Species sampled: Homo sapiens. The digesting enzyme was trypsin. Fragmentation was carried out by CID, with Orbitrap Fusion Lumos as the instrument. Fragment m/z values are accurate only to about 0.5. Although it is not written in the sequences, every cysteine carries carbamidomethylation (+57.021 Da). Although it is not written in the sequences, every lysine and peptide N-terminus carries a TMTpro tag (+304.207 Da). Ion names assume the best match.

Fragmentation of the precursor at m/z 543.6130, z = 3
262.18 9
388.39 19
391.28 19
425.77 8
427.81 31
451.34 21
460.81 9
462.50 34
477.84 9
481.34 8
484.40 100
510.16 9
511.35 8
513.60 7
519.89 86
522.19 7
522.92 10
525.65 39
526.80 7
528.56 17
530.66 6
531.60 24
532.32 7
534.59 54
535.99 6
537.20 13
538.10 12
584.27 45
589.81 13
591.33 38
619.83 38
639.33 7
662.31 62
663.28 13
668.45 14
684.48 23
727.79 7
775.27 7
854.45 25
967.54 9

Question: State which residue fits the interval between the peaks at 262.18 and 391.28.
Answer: Here the gap is 129.10, a match for glutamate (E) with its residue mass of 129.04.

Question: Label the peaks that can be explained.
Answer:
262.18 y2+
391.28 y3+
591.33 y5+
662.31 y6+
388.39 y7++
481.34 y8++
668.45 b3+
854.45 b4+
427.81 b4++
967.54 b5+
484.40 b5++
519.89 b6++
584.27 b7++
619.83 b8++
684.48 b9++
727.79 b10++
663.28 y6+ isotope

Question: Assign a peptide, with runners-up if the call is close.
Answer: YEAWLAEAESR
Estimated probability: 99%

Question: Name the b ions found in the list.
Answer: b3, b4, b5, b6, b7, b8, b9 and b10.

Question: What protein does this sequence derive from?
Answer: Cdc42-interacting protein 4 (TRIP10, Q15642), residues 464 to 474.

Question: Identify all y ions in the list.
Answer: y2, y3, y5, y6, y7 and y8.